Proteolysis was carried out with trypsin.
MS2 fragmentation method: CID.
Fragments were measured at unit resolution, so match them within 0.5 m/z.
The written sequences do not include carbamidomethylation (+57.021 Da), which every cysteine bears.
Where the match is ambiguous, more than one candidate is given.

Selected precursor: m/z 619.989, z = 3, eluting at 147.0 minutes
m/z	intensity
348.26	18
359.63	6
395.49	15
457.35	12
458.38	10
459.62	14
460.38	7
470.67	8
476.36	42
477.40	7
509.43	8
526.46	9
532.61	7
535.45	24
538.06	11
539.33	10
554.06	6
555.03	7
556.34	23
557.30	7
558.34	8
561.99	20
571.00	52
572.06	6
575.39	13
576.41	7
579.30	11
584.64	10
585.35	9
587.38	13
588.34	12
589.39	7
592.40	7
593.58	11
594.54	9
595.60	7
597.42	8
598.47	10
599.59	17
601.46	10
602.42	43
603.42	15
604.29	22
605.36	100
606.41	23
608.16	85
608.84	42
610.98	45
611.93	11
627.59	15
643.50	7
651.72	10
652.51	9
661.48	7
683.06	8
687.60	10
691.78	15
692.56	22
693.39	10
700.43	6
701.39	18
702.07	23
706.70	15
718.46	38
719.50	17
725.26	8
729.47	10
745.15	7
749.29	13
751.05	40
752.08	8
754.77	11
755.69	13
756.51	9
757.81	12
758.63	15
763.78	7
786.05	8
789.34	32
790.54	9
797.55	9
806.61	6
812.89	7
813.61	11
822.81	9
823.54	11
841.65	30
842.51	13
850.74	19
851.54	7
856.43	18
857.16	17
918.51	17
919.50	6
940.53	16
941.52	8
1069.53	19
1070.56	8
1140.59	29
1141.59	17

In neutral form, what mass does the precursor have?
First m/z − 1.00728, then × 3: 1856.945 Da.

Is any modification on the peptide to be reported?
Modifications to report: none.

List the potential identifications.
GTGQIVDGLVEALEQNSK - 99%

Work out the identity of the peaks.
348.26	y3
457.35	b5
476.36	y4
477.40	y4 iso1
509.43	y9(2+)
535.45	b11(2+)
539.33	b6-NH3
556.34	b6
557.30	b6 iso1
571.00	b12(2+)
587.38	y5-H2O
605.36	y5
606.41	y5 iso1
627.59	b13(2+)
683.06	b14-H2O(2+)
701.39	y13(2+) or y6-NH3
718.46	y6
719.50	y6 iso1
789.34	y7
790.54	y7 iso1
823.54	b9-H2O
850.74	y16(2+)
856.43	b17(2+)
918.51	y8
919.50	y8 iso1
940.53	b10
941.52	b10 iso1
1069.53	b11
1070.56	b11 iso1
1140.59	b12
1141.59	b12 iso1

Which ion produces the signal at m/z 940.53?
The signal at m/z 940.53 is annotated b10: the first 10 residues (GTGQIVDGLV), charge 1+.

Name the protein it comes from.
Protoporphyrinogen oxidase (CGI_10006854, K1PMP3), residues 224 to 241 (shared; other genes: 1).

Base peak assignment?
m/z 605.36 corresponds to y5, i.e. the last 5 residues (EQNSK), charge 1+.

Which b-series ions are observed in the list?
b5, b6, b10, b11, b12, b13 and b17.